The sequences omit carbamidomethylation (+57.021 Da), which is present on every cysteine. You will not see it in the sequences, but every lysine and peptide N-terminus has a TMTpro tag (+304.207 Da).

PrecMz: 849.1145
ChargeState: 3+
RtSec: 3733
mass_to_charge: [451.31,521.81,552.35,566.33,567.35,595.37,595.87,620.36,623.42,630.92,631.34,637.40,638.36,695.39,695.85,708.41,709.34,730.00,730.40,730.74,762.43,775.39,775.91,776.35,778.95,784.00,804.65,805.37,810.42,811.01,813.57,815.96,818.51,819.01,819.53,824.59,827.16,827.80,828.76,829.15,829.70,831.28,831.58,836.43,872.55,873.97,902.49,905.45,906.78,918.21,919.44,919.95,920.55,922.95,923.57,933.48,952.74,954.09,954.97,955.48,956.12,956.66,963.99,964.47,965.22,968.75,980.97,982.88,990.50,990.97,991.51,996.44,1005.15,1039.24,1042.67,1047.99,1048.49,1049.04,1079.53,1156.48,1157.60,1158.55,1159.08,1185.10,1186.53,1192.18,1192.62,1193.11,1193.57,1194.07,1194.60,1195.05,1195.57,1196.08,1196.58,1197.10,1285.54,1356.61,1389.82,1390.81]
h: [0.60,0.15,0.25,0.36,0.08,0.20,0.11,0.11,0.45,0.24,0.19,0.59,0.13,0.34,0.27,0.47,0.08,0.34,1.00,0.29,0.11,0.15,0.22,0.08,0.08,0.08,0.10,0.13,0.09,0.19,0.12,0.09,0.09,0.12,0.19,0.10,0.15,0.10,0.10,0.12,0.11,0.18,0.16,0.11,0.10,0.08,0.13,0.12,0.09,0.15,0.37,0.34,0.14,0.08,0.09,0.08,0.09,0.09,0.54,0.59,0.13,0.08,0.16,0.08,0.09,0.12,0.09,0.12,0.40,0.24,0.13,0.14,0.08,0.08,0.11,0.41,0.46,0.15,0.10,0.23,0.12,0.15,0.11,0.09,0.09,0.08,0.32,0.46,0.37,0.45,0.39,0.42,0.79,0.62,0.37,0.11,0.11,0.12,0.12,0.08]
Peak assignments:
- y1, 451.31
- y2, 566.33
- y3, 637.40
- y4, 708.41
- y5, 836.43
- y6, 996.44
- y7, 1156.48
- y8, 1285.54
- y9, 1356.61
- b4, 1042.67
- b4++, 521.81
- b5++, 595.37
- b6++, 630.92
- b7, 1389.82
- b7++, 695.39
- b8++, 775.39
- b10++, 919.44
- b11++, 954.97
- b12++, 990.50
- b13++, 1048.49
- y3-NH3, 620.36
- y11-H2O++, 778.95
- a2, 872.55
- y2 isotope, 567.35
- y3 isotope, 638.36
- y4 isotope, 709.34
- y7 isotope, 1157.60
- b7 isotope, 1390.81
Candidate: YKAAFAECCQAADK, almost certain, 99%
Modified residues: only the fixed ones
Elemental formula: C93[13C]21H180N22[15N]6O32S2
Share of listed intensity explained: 31%
Backbone bonds with an ion: 10 of 13
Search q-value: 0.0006
Neutral mass: 2544.322 Da

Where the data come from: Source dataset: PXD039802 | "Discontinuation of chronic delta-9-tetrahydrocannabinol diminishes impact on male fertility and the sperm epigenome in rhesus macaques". Species sampled: Macaca mulatta. Adult male rhesus macaques consumed daily THC edibles with stepwise dose increases, then stopped THC; each animal served as its own control. Seminal fluid was sampled before THC, at moderate and heavy THC doses, and after discontinuation, and compared by TMT quantitative proteomics. Experimental condition: run type: fraction series; material: seminal fluid; mixed conditions: pre-THC, moderate THC, heavy THC and post-discontinuation samples plus pooled reference. Proteins were subjected to digestion with trypsin. Instrument = Orbitrap Fusion. Fragment masses are of low resolution, good to about 0.5 m/z.